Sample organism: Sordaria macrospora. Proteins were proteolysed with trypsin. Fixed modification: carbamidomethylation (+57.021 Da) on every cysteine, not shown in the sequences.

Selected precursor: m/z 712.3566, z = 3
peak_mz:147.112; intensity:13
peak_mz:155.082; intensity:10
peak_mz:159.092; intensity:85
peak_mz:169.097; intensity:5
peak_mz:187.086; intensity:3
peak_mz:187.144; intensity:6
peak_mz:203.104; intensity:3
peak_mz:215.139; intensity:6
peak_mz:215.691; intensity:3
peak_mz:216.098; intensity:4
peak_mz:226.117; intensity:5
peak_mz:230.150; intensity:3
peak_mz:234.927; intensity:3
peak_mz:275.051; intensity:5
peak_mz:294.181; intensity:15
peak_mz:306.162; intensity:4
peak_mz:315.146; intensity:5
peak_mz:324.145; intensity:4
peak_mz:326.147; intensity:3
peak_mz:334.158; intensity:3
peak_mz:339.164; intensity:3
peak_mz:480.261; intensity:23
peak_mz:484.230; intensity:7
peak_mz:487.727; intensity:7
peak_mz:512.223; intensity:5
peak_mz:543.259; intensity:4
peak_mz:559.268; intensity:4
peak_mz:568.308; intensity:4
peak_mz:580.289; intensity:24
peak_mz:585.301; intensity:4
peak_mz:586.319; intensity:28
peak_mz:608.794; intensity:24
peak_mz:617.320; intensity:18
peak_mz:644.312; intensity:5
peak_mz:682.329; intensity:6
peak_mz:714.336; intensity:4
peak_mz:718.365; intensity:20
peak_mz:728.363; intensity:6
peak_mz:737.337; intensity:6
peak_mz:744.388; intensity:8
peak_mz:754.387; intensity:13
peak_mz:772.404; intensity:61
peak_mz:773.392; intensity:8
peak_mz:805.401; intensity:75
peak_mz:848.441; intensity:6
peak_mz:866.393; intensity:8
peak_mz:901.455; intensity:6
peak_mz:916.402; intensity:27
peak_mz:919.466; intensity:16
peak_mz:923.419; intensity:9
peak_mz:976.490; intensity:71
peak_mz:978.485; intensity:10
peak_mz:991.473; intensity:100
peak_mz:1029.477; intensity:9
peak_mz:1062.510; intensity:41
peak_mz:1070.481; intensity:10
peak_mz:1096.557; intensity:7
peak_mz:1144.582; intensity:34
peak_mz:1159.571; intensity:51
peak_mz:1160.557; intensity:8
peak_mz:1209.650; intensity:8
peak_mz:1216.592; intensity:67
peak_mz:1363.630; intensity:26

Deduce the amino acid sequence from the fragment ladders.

The neutral mass calculated from the precursor m/z 712.3566 and charge 3+ is 2134.048 Da.

y series from the C-terminal end, starting value H2O + H+ (19.018):
y1 147.112: +128.094 = K
y2 294.181: +147.069 = F
y3 480.261: +186.080 = W
y4 617.320: +137.059 = H
y5 718.365: +101.045 = T
y6 805.401: +87.036 = S
y7 991.473: +186.072 = W
y8 1062.510: +71.037 = A
y9 1159.571: +97.061 = P
y10 1216.592: +57.021 = G
Mass difference, last y ion to MH+: 918.46 = a gap (residues unknown)

b series from the N-terminal end, starting value H+ (1.007):
b2 230.150: +229.143 = a gap that may be K + T (this step gives no order)
b ion 586.319: +356.169 = a gap (residues unknown)
b ion 772.404: +186.085 = W
b ion 919.466: +147.062 = F
b ion 976.490: +57.024 = G
b ion 1144.582: +168.092 = a gap that may be A + P (this step gives no order)

Together the steps give {229.143}{356.169}WFGPAWSTHWFK, with each open stretch written as its mass.

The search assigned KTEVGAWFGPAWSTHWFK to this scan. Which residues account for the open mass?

KT weighs 229.143, for the gap of 229.143.
EVGA weighs 356.170, for the gap of 356.169.
The whole peptide comes to 2134.042 Da, against 2134.048 measured.

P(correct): 99%
Assigned peaks: 147.112: y1+, 155.082: int(GP), 159.092: immonium W, 169.097: int(PA), 226.117: int(GPA), 230.150: b2+, 294.181: y2+, 306.162: int(WF-CO), 315.146: int(GAW), 324.145: int(HW), 326.147: int(STH), 334.158: int(WF), 480.261: y3+, 487.727: y7-NH3++, 512.223: int(WSTH), 543.259: int(PAWST), 568.308: b6-H2O+, 580.289: y9++, 586.319: b6+, 608.794: y10++, 617.320: y4+, 682.329: y11++, 718.365: y5+, 754.387: b7-H2O+, 772.404: b7+, 805.401: y6+, 901.455: b8-H2O+, 919.466: b8+, 976.490: b9+, 991.473: y7+, 1062.510: y8+, 1144.582: b11+, 1159.571: y9+, 1216.592: y10+